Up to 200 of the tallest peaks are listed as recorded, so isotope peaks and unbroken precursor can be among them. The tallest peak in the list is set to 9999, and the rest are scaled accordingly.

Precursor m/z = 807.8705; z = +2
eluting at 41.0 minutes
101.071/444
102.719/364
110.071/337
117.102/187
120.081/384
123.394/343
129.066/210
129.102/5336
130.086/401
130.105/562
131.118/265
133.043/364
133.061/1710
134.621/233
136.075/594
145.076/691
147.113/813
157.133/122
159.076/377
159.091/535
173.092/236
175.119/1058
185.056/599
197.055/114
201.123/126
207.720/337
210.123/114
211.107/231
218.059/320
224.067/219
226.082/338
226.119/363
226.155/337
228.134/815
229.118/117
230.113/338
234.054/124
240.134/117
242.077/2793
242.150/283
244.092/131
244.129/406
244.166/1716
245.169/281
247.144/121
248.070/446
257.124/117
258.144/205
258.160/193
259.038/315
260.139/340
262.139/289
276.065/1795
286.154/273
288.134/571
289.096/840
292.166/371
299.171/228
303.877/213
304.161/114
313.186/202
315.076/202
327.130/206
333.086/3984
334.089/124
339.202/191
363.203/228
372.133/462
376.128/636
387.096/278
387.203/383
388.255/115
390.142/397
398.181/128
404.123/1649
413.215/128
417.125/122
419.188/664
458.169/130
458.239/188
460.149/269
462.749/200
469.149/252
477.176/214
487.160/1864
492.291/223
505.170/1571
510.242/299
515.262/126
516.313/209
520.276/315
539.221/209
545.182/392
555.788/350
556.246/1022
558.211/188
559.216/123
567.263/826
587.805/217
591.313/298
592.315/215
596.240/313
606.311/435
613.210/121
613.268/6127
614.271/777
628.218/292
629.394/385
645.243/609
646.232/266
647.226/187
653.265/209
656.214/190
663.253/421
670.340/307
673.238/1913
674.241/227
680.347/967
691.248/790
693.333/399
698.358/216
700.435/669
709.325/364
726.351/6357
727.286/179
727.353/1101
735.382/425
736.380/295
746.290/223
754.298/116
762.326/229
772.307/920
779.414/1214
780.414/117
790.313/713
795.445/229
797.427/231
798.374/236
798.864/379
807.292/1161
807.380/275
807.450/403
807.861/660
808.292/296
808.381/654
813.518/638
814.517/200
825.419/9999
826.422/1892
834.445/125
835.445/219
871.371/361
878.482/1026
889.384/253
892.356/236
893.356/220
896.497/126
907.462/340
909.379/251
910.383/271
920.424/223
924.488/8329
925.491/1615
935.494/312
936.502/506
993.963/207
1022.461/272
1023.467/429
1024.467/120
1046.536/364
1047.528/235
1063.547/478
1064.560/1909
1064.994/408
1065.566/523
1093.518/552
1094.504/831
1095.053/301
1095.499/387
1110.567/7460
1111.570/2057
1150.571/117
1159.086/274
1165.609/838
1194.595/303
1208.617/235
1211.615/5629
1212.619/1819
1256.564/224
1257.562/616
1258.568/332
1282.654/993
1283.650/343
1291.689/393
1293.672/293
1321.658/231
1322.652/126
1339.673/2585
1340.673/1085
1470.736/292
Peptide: DC[Carbamidomethyl]GATWVVLGHS[Formyl]ER
Confidence: fairly confident, 90%
PTMs: carbamidomethylation on C2 and formylation on S12
Chemical formula: C68H103N21O23S
Mass error: +0.5 ppm
Share of listed intensity explained: 61%
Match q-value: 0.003
Protein: Triosephosphate isomerase (TPI1, P60174)
Residues: 86-99
Stretches of unproven order: D1-C2
Fragment annotation: 101.071 is internal GA-28; 110.071 is immonium H; 129.066 is internal GA; 133.043 is immonium C(cam); 159.091 is immonium W; 173.092 is internal AT; 175.119 is y1; 218.059 is internal C[Carbamidomethyl]G; 230.113 is internal GAT; 248.070 is a2; 258.160 is internal WV-28; 260.139 is internal TW-28; 276.065 is b2; 286.154 is internal WV; 288.134 is internal TW; 289.096 is internal C[Carbamidomethyl]GA; 304.161 is y2; 315.076 is b3-18; 333.086 is b3; 334.089 is b3 isotope; 376.128 is a4; 387.203 is internal TWV; 390.142 is internal C[Carbamidomethyl]GAT; 404.123 is b4; 413.215 is y7^2; 419.188 is y3; 458.239 is internal ATWV; 462.749 is y8^2; 477.176 is a5; 487.160 is b5-18; 505.170 is b5; 539.221 is y4-17; 555.788 is y9^2; 556.246 is y4; 596.240 is y5-17; 606.311 is y10^2; 613.268 is y5; 614.271 is y5 isotope; 663.253 is a6; 670.340 is y12^2; 673.238 is b6-18; 674.241 is b6-18 isotope; 691.248 is b6; 709.325 is y6-17; 726.351 is y6; 727.353 is y6 isotope; 762.326 is a7; 772.307 is b7-18; 790.313 is b7; 798.864 is prec-18^2; 825.419 is y7; 826.422 is y7 isotope; 871.371 is b8-18; 889.384 is b8; 907.462 is y8-17; 924.488 is y8; 925.491 is y8 isotope; 1110.567 is y9; 1111.570 is y9 isotope; 1194.595 is y10-17; 1211.615 is y10; 1212.619 is y10 isotope; 1282.654 is y11; 1283.650 is y11 isotope; 1321.658 is y12-18; 1322.652 is y12-18 isotope; 1339.673 is y12; 1340.673 is y12 isotope

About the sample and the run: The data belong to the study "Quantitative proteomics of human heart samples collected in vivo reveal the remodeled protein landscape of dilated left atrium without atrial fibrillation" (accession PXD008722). Source organism: Homo sapiens. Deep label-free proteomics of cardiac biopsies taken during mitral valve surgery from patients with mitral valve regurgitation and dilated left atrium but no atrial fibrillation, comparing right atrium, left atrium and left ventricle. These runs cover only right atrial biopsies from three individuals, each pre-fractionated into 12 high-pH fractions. Experimental condition: material: right atrium biopsy; clinical group: mitral valve regurgitation; fraction: 1. The proteins were cleaved with trypsin. Fragmentation was carried out by HCD, with Q Exactive as the instrument.